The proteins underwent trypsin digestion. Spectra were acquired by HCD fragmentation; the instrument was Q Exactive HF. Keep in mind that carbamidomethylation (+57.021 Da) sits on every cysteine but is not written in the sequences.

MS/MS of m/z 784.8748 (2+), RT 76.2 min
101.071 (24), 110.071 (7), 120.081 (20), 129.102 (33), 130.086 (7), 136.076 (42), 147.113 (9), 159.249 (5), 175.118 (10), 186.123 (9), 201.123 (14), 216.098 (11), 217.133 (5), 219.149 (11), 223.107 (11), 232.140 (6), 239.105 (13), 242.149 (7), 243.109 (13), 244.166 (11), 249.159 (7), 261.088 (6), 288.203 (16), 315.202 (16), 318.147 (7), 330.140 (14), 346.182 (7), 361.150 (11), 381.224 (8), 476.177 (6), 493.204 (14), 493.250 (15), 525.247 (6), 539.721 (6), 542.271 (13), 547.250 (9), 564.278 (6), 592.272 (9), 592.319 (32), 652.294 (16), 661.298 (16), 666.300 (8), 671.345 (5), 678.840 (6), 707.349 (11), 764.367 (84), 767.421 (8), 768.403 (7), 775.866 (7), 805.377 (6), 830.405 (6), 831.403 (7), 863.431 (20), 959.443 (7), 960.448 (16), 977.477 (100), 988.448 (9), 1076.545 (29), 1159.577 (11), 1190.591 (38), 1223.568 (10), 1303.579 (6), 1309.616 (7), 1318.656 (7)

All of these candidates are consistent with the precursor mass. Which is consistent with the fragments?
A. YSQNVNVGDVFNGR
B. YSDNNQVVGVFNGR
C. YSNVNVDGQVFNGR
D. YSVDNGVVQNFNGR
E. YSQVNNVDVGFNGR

Final answer: A, YSQNVNVGDVFNGR. Matched b and y fragment ions: 16 for A, 7 for B, 7 for C, 6 for D and 12 for E.

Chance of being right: 99%
Peak labels: imm. Q = 101.071, imm. F = 120.081, imm. Y = 136.076, y1 = 175.118, int. SQ = 216.098, a2 = 223.107, y2 = 232.140, int. QN = 243.109, int. SQN = 330.140, y3 = 346.182, b3-H2O = 361.150, b4-NH3 = 476.177, b4 = 493.204, y4 = 493.250, a5 = 564.278, b5 = 592.272, y5 = 592.319, y6 = 707.349, y7 = 764.367, precursor-H2O++ = 775.866, b7 = 805.377, y8 = 863.431, y9-NH3 = 960.448, y9 = 977.477, y10 = 1076.545, y11 = 1190.591, b11 = 1223.568, y12 = 1318.656